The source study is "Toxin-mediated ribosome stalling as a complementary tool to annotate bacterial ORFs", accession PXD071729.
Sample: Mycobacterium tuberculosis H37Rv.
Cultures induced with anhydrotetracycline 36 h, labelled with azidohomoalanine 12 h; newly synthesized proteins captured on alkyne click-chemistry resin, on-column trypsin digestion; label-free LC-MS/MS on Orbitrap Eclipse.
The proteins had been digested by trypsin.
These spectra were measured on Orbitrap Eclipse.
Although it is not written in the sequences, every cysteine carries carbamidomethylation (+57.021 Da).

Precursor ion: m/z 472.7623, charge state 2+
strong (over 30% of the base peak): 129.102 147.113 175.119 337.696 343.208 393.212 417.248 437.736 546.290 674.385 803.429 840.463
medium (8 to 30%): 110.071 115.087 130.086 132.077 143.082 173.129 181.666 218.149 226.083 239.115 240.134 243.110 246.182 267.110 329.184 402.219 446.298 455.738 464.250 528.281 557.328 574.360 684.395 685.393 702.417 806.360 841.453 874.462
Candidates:
#1 NQQQTVVK	0.99
Elemental formula: C39H69N13O14; Theoretical neutral mass: 943.5087 Da; Error: +1.4 ppm; Matched intensity: 26%; Bonds covered: 5 of 7; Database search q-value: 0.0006; Protein: Translation initiation factor IF-3 (infC, P9WKJ9); Residues: 79-86; Organism: Mycobacterium tuberculosis; Measured neutral mass: 943.510 Da; Residues whose order the peaks leave open: N1-Q2, T5-V6
Matched peaks:
m/z 129.102: y1-H2O
m/z 130.086: y1-NH3
m/z 147.113: y1
m/z 226.083: b2-NH3
m/z 243.110: b2
m/z 246.182: y2
m/z 329.184: internal QTV
m/z 446.298: y4
m/z 464.250: precursor-NH3^2
m/z 557.328: y5-NH3
m/z 574.360: y5
m/z 685.393: y6-NH3
m/z 702.417: y6